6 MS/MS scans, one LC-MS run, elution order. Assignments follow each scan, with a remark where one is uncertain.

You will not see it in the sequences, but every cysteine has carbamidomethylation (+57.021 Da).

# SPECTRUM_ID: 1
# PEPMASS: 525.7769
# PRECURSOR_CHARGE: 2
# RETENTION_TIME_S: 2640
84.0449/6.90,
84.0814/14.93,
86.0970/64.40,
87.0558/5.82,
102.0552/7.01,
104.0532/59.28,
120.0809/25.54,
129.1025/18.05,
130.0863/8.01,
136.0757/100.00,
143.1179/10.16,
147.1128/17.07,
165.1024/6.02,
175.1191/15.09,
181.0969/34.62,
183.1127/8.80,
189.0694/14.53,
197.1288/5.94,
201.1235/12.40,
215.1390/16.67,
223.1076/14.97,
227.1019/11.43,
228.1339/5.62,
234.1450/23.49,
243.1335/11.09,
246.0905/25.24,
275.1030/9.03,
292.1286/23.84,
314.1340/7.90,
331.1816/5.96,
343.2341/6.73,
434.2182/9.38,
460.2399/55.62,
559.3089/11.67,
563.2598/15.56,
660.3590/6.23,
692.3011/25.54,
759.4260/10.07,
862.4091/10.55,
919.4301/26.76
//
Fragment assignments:
y1 +K: 147.1128
b2 +LE: 243.1335
y1-H2O: 129.1025
y1-NH3: 130.0863
a2: 215.1390
Imm-E-H2O: 84.0449
Imm-K-NH3: 84.0814
Imm-L/I: 86.0970
Imm-N: 87.0558
Imm-E: 102.0552
Imm-Y: 136.0757
Top hit: LEAYVDNVK [90%]
PTMs: none
Formula: C47H75N11O16
Monoisotopic mass: 1049.5393 Da
Mass error: -0.1 ppm
Neutral mass: 1049.539 Da
Further peaks fit a co-eluting peptide: MGGLEEMQR (2+, m/z 525.74): y1 175.1191, b2 189.0694, b3 246.0905, y3 434.2182, y4 563.2598, y5 692.3011, y7 862.4091, y8 919.4301

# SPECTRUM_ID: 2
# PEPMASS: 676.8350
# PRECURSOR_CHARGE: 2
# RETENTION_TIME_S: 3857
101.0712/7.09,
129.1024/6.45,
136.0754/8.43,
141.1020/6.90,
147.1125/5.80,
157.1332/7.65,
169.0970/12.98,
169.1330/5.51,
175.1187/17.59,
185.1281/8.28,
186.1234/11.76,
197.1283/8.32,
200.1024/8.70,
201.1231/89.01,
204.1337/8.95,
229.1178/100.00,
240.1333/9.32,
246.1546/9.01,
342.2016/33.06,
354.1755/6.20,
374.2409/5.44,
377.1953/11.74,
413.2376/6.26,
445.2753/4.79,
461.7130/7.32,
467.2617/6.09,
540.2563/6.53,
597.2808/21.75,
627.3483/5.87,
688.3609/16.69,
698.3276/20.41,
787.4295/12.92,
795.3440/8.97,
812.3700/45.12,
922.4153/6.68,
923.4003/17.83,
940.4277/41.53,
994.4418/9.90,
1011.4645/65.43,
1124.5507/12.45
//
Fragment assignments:
y1 +R: 175.1187
y2 +A: 246.1546
y3 +M: 377.1953
y4 +Y: 540.2563
y5 +G: 597.2808
y6 +T: 698.3276
y7 +N: 812.3700
y8 +Q: 940.4277
y9 +A: 1011.4645
y10 +L: 1124.5507
b2 +DL: 229.1178
b3 +L: 342.2016
b4 +A: 413.2376
y7-NH3: 795.3440
y8-H2O: 922.4153
y8-NH3: 923.4003
y8-H2O^2+: 461.7130
y9-NH3: 994.4418
a2: 201.1231
LA-CO internal: 157.1332
LA internal: 185.1281
AQ internal: 200.1024
Imm-Q: 101.0712
Imm-Y: 136.0754
Top hit: DLLAQNTGYMAR [99%]
PTMs: none
Formula: C57H93N17O19S
Monoisotopic mass: 1351.6554 Da
Mass error: +0.0 ppm
Neutral mass: 1351.655 Da

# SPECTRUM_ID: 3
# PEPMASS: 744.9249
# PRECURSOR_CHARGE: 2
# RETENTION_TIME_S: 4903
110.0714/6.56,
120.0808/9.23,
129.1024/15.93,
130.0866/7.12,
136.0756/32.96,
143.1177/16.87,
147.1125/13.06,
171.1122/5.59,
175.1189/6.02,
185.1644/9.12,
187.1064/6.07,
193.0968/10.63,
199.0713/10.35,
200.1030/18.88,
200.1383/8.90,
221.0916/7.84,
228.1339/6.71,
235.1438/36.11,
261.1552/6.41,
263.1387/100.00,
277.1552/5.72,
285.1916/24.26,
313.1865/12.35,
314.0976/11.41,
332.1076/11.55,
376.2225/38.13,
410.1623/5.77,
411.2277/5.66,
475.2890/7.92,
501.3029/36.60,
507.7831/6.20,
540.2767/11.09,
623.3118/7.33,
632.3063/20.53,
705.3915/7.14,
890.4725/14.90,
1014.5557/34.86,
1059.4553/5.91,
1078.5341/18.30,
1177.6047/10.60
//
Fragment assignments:
y1 +K: 147.1125
y2 +N: 261.1552
y10^2+: 507.7831
b2 +VY: 263.1387
b3 +L: 376.2225
b4 +V: 475.2890
b10: 1014.5557
y1-H2O: 129.1024
y1-NH3: 130.0866
a2: 235.1438
NI-CO internal: 200.1383
NI internal: 228.1339
YL internal: 277.1552
PGTGNI internal: 540.2767
Imm-Y: 136.0756
Top hit: VYLVPGTGNITINK [90%]
PTMs: none
Formula: C68H113N17O20
Monoisotopic mass: 1487.8348 Da
Mass error: +0.3 ppm
Neutral mass: 1487.835 Da

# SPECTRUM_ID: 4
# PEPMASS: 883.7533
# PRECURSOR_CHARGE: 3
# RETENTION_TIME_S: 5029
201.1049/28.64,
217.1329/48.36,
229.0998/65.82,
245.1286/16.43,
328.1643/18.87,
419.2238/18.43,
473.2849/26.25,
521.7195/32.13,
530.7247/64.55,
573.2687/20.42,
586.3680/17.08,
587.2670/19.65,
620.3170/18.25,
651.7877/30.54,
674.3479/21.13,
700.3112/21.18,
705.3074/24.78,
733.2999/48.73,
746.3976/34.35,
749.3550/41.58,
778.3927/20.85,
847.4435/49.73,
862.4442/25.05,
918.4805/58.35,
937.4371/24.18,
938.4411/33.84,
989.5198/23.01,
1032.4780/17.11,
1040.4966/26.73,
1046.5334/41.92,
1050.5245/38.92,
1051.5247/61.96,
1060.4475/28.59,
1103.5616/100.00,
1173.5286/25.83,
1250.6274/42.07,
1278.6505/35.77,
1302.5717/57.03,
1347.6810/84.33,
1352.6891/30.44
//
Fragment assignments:
y5: 473.2849
y6 +L: 586.3680
y7 +C: 746.3976
y8 +T: 847.4435
y9 +A: 918.4805
y10 +A: 989.5198
y11 +G: 1046.5334
y12 +G: 1103.5616
y13 +F: 1250.6274
y14 +P: 1347.6810
y14^2+: 674.3479
b6: 733.2999
b9 +PTE: 1060.4475
b9^2+: 530.7247
b10 +I: 1173.5286
b10^2+: 587.2670
b11 +E: 1302.5717
b11^2+: 651.7877
b12^2+ +P: 700.3112
b9-H2O^2+: 521.7195
a6: 705.3074
PF-CO internal: 217.1329
PF internal: 245.1286
Top hit: NETHNHPTEIEPFGGAATCLGGAIR [75%]; NETHNHPTEIEPFGGAATCIGGAIR [20%]
The I/L forms fit the peaks equally well.
Neutral mass: 2648.238 Da

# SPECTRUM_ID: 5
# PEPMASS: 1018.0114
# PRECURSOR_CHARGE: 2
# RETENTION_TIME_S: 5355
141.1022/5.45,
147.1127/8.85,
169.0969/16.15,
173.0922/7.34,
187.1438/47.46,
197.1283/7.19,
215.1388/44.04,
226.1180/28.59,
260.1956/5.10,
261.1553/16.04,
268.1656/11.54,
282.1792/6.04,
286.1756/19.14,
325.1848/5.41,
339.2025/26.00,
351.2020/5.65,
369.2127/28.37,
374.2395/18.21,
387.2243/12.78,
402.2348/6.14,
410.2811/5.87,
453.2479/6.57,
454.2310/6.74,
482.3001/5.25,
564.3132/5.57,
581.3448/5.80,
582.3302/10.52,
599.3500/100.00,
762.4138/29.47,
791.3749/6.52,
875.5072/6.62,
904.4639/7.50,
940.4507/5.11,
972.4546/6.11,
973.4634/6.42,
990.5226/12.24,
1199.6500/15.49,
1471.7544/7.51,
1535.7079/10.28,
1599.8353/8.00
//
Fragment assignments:
y1 +K: 147.1127
y2 +N: 261.1553
y3 +L: 374.2395
y5 +PQ: 599.3500
y6 +Y: 762.4138
y8 +DI: 990.5226
y13: 1535.7079
b2 +TL: 215.1388
b3 +A: 286.1756
b4 +T: 387.2243
b2-H2O: 197.1283
b3-H2O: 268.1656
b4-H2O: 369.2127
b5-H2O: 482.3001
a2: 187.1438
AT internal: 173.0922
PQ internal: 226.1180
PQL internal: 339.2025
PQLN internal: 453.2479
Top hit: TLATIGDNCVDIYPQLNK [99%]
PTMs: only the fixed ones
Formula: C88H143N23O30S
Monoisotopic mass: 2034.0092 Da
Mass error: -0.5 ppm
Neutral mass: 2034.008 Da

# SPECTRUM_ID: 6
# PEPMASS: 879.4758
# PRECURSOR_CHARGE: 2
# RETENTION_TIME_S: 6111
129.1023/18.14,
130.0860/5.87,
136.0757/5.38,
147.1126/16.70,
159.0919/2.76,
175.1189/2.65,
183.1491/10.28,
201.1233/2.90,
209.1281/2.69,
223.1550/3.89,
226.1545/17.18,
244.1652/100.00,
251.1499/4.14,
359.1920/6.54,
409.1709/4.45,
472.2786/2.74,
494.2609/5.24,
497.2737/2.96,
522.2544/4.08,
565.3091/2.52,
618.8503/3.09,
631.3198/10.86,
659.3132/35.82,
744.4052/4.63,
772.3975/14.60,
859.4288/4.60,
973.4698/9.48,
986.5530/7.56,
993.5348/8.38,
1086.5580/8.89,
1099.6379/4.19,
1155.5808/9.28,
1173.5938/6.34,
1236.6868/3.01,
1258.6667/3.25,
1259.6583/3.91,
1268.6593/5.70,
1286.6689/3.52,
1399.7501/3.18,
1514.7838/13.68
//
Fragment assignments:
y1 +K: 147.1126
y2 +P: 244.1652
y3 +D: 359.1920
y4 +I: 472.2786
y9: 986.5530
y10 +I: 1099.6379
y11 +H: 1236.6868
y11^2+: 618.8503
b4: 409.1709
b5 +I: 522.2544
b6 +H: 659.3132
b7 +I: 772.3975
b8 +S: 859.4288
b9 +N: 973.4698
b10 +L: 1086.5580
b11 +S: 1173.5938
b12 +L: 1286.6689
b13 +I: 1399.7501
b14 +D: 1514.7838
y1-H2O: 129.1023
y1-NH3: 130.0860
y2-H2O: 226.1545
b11-H2O: 1155.5808
b12-H2O: 1268.6593
a5: 494.2609
a6: 631.3198
a7: 744.4052
IS internal: 201.1233
IH-CO internal: 223.1550
IH internal: 251.1499
Top hit: (-17.03)-QEAPIHISNLSLIDPK [99%]
PTMs: cyclisation to pyroglutamate on the N-terminus
Formula: C79H128N20O25
Monoisotopic mass: 1756.9359 Da
Mass error: +0.6 ppm
Neutral mass: 1756.937 Da

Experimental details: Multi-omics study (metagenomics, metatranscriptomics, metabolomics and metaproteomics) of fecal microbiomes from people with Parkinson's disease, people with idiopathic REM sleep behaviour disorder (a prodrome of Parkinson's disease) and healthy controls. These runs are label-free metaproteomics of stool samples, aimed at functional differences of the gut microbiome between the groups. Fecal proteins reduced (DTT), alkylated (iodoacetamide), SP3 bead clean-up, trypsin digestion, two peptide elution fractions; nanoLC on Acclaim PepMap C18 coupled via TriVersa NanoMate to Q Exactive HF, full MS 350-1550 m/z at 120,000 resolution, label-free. Conditions of this sample: organism: human gut metagenome; material: feces. Enzyme: trypsin. Spectra were acquired on Q Exactive HF.